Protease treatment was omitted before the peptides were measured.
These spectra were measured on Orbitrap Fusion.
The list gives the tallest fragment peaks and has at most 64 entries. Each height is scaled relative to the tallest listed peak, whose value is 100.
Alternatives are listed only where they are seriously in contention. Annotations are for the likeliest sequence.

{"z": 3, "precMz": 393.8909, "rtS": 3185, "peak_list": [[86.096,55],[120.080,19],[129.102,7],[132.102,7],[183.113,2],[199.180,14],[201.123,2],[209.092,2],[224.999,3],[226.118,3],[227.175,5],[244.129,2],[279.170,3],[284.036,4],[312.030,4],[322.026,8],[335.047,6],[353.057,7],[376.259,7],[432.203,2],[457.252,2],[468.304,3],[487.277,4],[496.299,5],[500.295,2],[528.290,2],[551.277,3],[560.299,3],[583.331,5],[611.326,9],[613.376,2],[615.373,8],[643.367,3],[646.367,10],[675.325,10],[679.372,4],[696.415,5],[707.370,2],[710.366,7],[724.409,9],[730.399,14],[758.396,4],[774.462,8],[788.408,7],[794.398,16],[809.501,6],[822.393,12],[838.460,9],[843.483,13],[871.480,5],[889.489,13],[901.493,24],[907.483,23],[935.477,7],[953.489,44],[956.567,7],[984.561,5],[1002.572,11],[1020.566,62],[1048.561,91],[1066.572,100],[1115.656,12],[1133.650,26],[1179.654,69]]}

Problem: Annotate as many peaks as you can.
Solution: y1 132.10, y2 279.17, y6 710.37, y7 838.46, y8 953.49, y9 1066.57, b2 227.18, b8 901.49, b9 1048.56, y6-CH4SO 646.37, y7-CH4SO 774.46, y8-CH4SO 889.49, y8-H2O 935.48, y9-CH4SO 1002.57, b9-CH4SO 984.56, a2 199.18, a9 1020.57, prec 1179.65, int(DK) 244.13, int(GRAM[Oxidation]) 432.20, int(DKGR) 457.25, immonium L/I 86.10, immonium F 120.08

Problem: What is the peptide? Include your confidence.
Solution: ILDKGRAM[Oxidation]FL
Est. probability: 99%

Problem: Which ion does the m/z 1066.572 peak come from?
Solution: For m/z 1066.572, the assignment is y9: the last 9 residues (LDKGRAMFL), charge 1+.

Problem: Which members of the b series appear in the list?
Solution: b2, b8 and b9.

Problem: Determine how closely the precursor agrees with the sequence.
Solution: +2.3 ppm, based on a calculated m/z of 393.8900.

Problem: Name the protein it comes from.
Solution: Anaphase-promoting complex subunit 5 (ANAPC5, Q9UJX4), residues 657 to 666.